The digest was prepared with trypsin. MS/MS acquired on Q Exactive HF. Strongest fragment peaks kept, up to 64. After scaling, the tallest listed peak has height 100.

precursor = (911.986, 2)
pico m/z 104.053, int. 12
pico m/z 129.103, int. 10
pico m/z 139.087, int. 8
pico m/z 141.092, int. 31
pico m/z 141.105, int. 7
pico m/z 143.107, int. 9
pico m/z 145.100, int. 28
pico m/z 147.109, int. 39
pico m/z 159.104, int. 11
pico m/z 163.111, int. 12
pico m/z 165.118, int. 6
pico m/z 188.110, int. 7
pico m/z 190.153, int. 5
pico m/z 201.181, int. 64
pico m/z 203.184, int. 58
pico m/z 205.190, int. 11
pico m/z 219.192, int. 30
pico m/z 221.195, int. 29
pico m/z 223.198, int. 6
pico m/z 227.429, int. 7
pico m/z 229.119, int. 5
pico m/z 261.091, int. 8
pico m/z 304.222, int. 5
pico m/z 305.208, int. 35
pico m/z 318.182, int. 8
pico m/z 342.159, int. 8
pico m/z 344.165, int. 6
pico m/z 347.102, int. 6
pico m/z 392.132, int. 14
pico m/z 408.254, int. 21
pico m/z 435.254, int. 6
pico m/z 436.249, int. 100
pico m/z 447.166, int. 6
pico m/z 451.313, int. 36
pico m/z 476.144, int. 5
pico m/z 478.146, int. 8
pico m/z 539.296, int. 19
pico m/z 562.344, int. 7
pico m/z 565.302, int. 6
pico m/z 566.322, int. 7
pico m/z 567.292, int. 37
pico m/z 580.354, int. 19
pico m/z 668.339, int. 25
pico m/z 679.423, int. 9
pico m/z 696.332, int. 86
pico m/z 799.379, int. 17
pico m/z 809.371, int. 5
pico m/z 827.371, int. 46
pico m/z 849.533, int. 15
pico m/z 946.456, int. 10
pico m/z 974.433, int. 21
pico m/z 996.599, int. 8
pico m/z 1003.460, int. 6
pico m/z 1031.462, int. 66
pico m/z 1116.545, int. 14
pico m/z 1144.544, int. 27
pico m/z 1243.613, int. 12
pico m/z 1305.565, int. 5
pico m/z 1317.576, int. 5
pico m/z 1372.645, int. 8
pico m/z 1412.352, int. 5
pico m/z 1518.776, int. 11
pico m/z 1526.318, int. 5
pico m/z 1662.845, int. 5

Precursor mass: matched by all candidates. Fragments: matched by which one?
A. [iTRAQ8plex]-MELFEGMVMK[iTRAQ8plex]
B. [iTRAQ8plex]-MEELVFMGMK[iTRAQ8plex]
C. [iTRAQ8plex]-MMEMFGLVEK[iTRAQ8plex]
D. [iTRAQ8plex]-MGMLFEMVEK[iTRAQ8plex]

The answer is [iTRAQ8plex]-MMEMFGLVEK[iTRAQ8plex], option C. The number of matched b and y ions is 5 for A, 4 for B, 14 for C and 7 for D.

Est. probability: 0.99
Peak assignments:
104.053 imm. M
229.119 int. VE
261.091 int. ME
305.208 tag ion
408.254 a1
436.249 b1
451.313 y1
539.296 a2
562.344 y2-H2O
567.292 b2
580.354 y2
668.339 a3
679.423 y3
696.332 b3
799.379 a4
809.371 b4-H2O
827.371 b4
849.533 y5
974.433 b5
996.599 y6
1003.460 a6
1031.462 b6
1116.545 a7
1144.544 b7
1243.613 b8
1372.645 b9